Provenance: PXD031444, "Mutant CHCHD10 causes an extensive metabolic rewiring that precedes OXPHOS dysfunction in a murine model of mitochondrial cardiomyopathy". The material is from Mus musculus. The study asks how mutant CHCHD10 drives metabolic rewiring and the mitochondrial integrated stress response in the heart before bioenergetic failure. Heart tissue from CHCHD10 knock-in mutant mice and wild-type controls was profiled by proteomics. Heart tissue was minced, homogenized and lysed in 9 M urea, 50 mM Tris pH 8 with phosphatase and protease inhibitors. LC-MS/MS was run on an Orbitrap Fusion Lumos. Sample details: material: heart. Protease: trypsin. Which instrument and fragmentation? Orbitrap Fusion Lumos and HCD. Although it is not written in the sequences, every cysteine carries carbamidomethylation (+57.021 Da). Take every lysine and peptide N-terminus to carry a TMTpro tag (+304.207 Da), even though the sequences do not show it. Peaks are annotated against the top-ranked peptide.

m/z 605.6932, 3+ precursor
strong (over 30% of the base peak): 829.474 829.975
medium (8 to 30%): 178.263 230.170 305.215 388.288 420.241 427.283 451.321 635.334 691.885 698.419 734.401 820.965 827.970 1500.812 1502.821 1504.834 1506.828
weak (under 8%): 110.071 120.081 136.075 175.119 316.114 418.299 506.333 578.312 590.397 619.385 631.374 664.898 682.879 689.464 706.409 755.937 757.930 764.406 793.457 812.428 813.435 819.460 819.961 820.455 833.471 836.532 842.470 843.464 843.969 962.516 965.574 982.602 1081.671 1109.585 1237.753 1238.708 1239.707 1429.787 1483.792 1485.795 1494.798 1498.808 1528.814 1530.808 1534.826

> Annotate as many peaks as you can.
451.321	y1 +K
427.283	y4++ +FVR
982.602	y5 +E
1081.671	y6 +V
1237.753	y8 +GV
619.385	y8++
698.419	y10++ +GT
420.241	b1 +D
578.312	b3 +GT
635.334	b4 +G
734.401	b5 +V
833.471	b6 +V
962.516	b7 +E
1109.585	b8 +F
682.879	b10++ +VR
590.397	y2-NH3
689.464	y3-NH3
836.532	y4-NH3
965.574	y5-NH3
706.409	a5
120.081	immonium F
305.215	cleaved tag

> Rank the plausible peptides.
DGTGVVEFVRK
Estimated confidence: 99%

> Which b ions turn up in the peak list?
b1, b3, b4, b5, b6, b7, b8 and b10.

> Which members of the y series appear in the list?
y1, y4, y5, y6, y8 and y10.

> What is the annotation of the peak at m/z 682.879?
The peak at m/z 682.879 belongs to b10++, i.e. the first 10 residues (DGTGVVEFVR), charge 2+.